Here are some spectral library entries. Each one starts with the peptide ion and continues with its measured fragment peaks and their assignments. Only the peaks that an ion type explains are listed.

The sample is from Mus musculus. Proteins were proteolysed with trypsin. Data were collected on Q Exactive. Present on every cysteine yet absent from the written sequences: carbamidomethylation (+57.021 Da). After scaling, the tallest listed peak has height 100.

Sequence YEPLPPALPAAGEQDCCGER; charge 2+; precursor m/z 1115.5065
169.097	11	PA internal
175.119	15	y1
211.144	17	PL internal
265.117	10	a2
266.150	25	PPA internal
293.112	41	b2
379.234	41	LPPA internal
390.165	28	b3
503.254	8	b4
589.370	11	PLPPAL internal
681.238	27	y5
864.376	12	y16^2
864.883	15	y16^2 isotope
881.477	13	b8
1110.393	8	y9
1181.411	10	y10
1252.485	7	y11
1349.512	100	y12
1462.593	14	y13
1533.626	11	y14
1630.678	21	y15
1710.744	8	y16-NH3
1727.736	50	y16
How sure: very strong

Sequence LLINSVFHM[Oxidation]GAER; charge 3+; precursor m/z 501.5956
110.071	55	imm. H
120.080	100	imm. F
157.108	34	y1-H2O
175.118	61	y1
227.174	59	b2
432.218	17	y4
515.255	22	y5-CH4SO
579.250	21	y5
652.311	32	y6-CH4SO
716.308	22	y6
799.376	38	y7-CH4SO
863.376	37	y7
How sure: very strong

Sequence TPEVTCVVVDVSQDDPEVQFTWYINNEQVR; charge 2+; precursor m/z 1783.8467
274.186	14	y2
326.168	41	PEV internal
328.147	37	b3
361.151	25	VTC internal
399.221	15	a4
402.243	25	y3
409.205	31	b4-H2O
427.215	56	b4
460.220	27	VTCV internal
528.264	25	b5
531.284	20	y4
587.243	19	PEVTC internal
645.327	43	y5
670.281	15	b6-H2O
686.311	27	PEVTCV internal
688.293	24	b6
759.369	100	y6
769.352	20	b7-H2O
787.360	51	b7
868.420	22	b8-H2O
872.453	63	y7
886.430	59	b8
985.496	29	b9
1035.514	74	y8
1100.520	32	b10
1221.588	43	y9
1322.636	41	y10
1469.702	38	y11
1597.762	43	y12
1922.932	73	y15
1923.922	96	y15 isotope
2037.962	16	y16
How sure: very strong